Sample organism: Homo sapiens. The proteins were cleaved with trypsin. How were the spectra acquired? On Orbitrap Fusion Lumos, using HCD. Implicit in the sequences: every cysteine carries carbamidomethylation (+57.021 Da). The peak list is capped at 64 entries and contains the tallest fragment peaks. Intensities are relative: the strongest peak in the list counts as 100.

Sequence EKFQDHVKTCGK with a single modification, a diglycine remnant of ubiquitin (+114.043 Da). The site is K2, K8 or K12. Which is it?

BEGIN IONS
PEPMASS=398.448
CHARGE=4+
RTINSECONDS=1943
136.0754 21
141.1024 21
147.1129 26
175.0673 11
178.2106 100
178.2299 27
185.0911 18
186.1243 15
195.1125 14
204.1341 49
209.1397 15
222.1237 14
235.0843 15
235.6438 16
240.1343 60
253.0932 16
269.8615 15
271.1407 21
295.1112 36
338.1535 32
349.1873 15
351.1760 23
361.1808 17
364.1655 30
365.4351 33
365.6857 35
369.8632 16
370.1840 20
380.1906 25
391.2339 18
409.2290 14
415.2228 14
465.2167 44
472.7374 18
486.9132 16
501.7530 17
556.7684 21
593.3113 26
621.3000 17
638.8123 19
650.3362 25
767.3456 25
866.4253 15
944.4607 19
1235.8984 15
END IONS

The observation of y8(2+) at 472.7374, y5 at 593.3113 and y8 at 944.4607 is consistent with K2 and inconsistent with K8. With the modification on K2 there is a fit to y2 at 204.1341, y3 at 364.1655 and y4 at 465.2167; with it on K12 there is not. Localized to K2: EK[+114.0429]FQDHVKTCGK.

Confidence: 95%
Matched peaks:
y2: 204.1341
y4: 465.2167
y3: 364.1655
y1: 147.1129
y5: 593.3113
y8: 944.4607
y8(2+): 472.7374
y2-H2O: 186.1243
y7(2+): 415.2228